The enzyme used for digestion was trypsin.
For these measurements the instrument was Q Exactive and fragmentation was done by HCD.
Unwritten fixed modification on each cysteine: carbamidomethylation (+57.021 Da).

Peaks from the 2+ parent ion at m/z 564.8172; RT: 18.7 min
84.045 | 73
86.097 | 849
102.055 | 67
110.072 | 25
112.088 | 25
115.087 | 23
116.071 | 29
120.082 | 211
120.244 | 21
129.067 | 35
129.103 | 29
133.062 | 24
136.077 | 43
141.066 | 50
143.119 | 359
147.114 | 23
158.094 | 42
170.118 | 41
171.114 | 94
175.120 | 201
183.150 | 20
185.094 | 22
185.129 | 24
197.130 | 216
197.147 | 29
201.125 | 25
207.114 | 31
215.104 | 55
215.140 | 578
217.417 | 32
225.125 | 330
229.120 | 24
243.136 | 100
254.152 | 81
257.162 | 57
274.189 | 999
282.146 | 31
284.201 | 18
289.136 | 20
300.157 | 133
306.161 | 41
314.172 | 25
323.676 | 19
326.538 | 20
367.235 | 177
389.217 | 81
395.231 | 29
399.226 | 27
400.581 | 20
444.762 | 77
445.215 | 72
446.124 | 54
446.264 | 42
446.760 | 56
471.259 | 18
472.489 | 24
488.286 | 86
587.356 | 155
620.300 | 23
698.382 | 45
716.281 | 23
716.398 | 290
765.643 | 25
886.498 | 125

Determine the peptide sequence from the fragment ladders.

With m/z 564.8172 and charge 2+, the precursor has a neutral mass of 1127.620 Da.

Beginning at water plus a proton (19.018), read the y ions from the C-terminus:
y1 175.120: +156.102 = R
y2 274.189: +99.069 = V
y3 389.217: +115.028 = D
y4 488.286: +99.069 = V
y5 587.356: +99.070 = V
y6 716.398: +129.042 = E
y8 886.498: +170.100 = perhaps A + V, or G + L/I (order unknown)
Going from the last y ion to the whole peptide (MH+): 242.13 = perhaps E + L/I, or K + N (order unknown)

Here is the b series, read from the N-terminus and starting from a proton (1.007):
b2 243.136: +242.129 = perhaps E + L/I, or K + N (order unknown)
b3 300.157: +57.021 = G

Across the two ladders, b 300.157 to the complement of y 716.398: 113.08 = L/I

Reading, N- to C-terminus: [242.129 Da]GLEVVDVR (unresolved stretches are given as masses). Mass does not tell L from I, so L stands for either.

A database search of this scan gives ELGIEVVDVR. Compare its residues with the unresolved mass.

Gap 242.129 -> EL (242.127)
Whole peptide: calculated 1127.619 Da, measured 1127.620.

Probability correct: 0.99
Fragment matches: 84.045: immonium E-H2O, 86.097: immonium L/I, 102.055: a1+, 112.088: immonium R-NH3, 143.119: int LG-CO, 158.094: y1-NH3+, 171.114: int LG, 175.120: y1+, 201.125: int EV-CO, 215.104: int VD, 215.140: a2+, 225.125: b2-H2O+, 229.120: int EV, 243.136: b2+, 257.162: y2-NH3+, 274.189: y2+, 282.146: b3-H2O+, 284.201: int LGI, 300.157: b3+, 314.172: int VVD, 389.217: y3+, 395.231: b4-H2O+, 399.226: int GIEV, 471.259: y4-NH3+, 488.286: y4+, 587.356: y5+, 698.382: y6-H2O+, 716.398: y6+, 886.498: y8+